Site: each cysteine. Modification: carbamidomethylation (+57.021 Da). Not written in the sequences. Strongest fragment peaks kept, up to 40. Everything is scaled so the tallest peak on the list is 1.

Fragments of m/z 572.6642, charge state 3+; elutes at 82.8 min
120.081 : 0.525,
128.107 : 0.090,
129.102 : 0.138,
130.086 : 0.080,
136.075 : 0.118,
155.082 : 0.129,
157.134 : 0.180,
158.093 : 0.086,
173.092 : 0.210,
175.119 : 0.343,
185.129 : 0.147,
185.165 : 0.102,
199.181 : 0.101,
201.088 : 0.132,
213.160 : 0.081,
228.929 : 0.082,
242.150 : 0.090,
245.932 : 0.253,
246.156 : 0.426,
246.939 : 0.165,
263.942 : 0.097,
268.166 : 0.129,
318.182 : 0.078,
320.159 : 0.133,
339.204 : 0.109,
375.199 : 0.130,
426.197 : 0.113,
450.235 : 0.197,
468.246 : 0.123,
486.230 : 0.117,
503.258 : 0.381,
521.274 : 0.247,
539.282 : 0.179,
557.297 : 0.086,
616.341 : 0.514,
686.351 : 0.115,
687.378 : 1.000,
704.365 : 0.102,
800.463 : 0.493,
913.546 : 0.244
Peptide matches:
- EAALTAFVLIALQEAR (very high, 99%)
Molecular formula: C78H130N20O23
Bond coverage: 11 of 15
Interpreted peaks: 120.081 immonium F, 157.134 internal AL-CO, 158.093 y1-NH3, 173.092 a2, 175.119 y1, 185.129 internal AL, 185.165 internal VL-CO, 201.088 b2, 213.160 internal VL, 242.150 internal LQ, 246.156 y2, 318.182 internal AFV, 320.159 internal TAF, 375.199 y3, 468.246 b5-H2O, 486.230 y4-NH3, 503.258 y4, 539.282 b6-H2O, 557.297 b6, 616.341 y5, 686.351 b7-H2O, 687.378 y6, 704.365 b7, 800.463 y7, 913.546 y8

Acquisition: The sample was digested using trypsin. These are HCD spectra acquired on Q Exactive.